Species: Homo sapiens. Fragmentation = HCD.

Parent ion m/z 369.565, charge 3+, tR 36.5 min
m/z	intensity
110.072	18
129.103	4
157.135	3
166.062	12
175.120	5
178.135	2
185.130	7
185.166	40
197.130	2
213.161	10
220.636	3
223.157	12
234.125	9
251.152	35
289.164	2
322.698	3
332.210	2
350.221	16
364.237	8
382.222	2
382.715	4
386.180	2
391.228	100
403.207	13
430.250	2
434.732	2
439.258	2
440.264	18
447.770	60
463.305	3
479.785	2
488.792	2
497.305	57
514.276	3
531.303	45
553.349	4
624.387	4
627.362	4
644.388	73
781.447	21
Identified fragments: 175.120 (y1); 289.164 (y2); 403.207 (y3); 531.303 (y4); 644.388 (y5); 322.698 (y5++); 781.447 (y6); 391.228 (y6++); 447.770 (y7++); 497.305 (y8++); 213.161 (b2); 463.305 (b4); 386.180 (y3-NH3); 514.276 (y4-NH3); 627.362 (y5-NH3); 382.715 (y6-NH3++); 439.258 (y7-NH3++); 488.792 (y8-NH3++); 185.166 (a2); 223.157 (internal-IH-CO); 251.152 (internal-IH); 350.221 (internal-VIH); 364.237 (internal-IHL); 110.072 (Imm-H)
Putative IDs:
1. IVIHLKNNR (99%)
Modifications: none
Molecular formula: C49H87N17O12
Theoretical neutral mass: 1105.6720 Da
Matched intensity: 88%
Backbone bonds with an ion: 8 of 8
Source protein: F-box only protein 15 (FBXO15, Q8NCQ5)
Protein's organism: Homo sapiens
Observed mass: 1105.673 Da
Residues whose order the peaks leave open: none